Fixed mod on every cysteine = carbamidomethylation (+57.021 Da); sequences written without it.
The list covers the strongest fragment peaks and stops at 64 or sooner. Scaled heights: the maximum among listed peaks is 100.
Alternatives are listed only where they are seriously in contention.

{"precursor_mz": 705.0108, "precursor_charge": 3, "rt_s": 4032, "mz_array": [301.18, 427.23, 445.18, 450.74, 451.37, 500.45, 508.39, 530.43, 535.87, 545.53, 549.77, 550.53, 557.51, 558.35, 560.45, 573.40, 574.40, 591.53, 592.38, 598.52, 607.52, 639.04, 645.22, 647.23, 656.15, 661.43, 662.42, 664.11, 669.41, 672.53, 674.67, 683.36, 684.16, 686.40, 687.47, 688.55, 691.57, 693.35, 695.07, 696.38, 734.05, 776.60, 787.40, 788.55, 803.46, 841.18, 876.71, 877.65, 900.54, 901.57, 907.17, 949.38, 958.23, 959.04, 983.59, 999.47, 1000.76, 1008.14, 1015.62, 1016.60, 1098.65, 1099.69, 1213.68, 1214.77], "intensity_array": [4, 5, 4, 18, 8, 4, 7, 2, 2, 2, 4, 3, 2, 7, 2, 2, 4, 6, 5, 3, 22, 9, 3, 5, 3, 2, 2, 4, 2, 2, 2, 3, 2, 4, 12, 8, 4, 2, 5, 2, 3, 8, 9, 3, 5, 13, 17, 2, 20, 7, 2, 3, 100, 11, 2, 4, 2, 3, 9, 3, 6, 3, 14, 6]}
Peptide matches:
  ISVRTDDPDVDPVGSCVGPK, confident, 99%
Chemical formula: C88H145N25O33S; Calculated monoisotopic mass: 2112.0157 Da; Intensity explained: 39%; Backbone bonds with an ion: 11 of 19; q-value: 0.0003; Protein: Transcription termination/antitermination protein NusA (nusA, P32727); Protein positions: 235-254; Precursor neutral mass: 2112.011 Da; Order taken from the database: S2-T5, P8-D9, V13-G14, C16-V17, G18-K20
Annotated peaks:
  607.52 b11++
  900.54 y9
  450.74 y9++
  1213.68 b11
  687.47 y7-NH3
  1015.62 y10
  787.40 b7
  901.57 y9 13C
  508.39 y10++
  1098.65 b10
  1214.77 b11 13C
  803.46 y8
  999.47 b9
  664.11 y13++
  686.40 y7-H2O
  301.18 y3
  788.55 b7 13C
  1099.69 b10 13C
  734.05 b14++
  1016.60 y10 13C
  557.51 b5
  672.53 b6
  907.17 b17++
  1000.76 y19++
  560.45 y5

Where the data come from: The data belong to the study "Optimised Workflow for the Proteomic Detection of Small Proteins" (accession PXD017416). organism=Bacillus subtilis subsp. subtilis str. 168. Recorded for this sample: strain: 168 trp+; material: cells; extract: Lys-C digest; method: LTQ Orbitrap Elite, CID. Fragmentation mode: CID. Fragment m/z values are accurate only to about 0.5.